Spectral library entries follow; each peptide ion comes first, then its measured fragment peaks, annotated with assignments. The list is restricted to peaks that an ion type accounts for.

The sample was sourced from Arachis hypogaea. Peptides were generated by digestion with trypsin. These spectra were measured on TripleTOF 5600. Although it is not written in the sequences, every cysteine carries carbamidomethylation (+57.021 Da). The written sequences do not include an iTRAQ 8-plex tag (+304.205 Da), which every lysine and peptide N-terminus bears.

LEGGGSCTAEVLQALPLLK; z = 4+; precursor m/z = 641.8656
1266.596 <27> <b(10)> | 1119.536 <22> <b(9)-H2O> | 805.424 <28> <b(6)>
787.433 <21> <b(6)-H2O> | 774.532 <100> <y(4)> | 718.399 <40> <b(5)>
677.487 <23> <y(3)> | 661.369 <23> <b(4)> | 564.393 <56> <y(2)>
547.363 <26> <y(2)-NH3> | 547.335 <40> <b(2)> | 451.327 <68> <y(1)>
418.295 <98> <b(1)>
Match confidence: almost certain, 99%